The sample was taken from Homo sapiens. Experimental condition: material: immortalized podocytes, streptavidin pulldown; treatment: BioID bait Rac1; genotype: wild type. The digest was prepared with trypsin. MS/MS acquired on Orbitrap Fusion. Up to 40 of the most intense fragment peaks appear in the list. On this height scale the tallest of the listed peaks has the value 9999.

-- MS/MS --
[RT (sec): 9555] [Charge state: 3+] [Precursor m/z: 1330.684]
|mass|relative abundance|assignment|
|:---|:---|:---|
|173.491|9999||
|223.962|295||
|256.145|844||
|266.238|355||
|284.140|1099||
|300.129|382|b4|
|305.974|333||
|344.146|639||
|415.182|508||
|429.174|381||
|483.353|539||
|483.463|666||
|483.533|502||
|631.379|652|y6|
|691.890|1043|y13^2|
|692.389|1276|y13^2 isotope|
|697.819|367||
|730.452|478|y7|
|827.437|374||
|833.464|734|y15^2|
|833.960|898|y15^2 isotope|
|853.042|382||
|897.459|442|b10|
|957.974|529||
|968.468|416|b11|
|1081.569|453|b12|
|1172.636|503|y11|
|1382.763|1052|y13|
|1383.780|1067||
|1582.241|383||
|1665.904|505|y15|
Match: GAGNPQASTLALQSNITQC(+58.01)LLGQPWPLNEAQVQASVVK
How sure: 0.60
Close rivals: none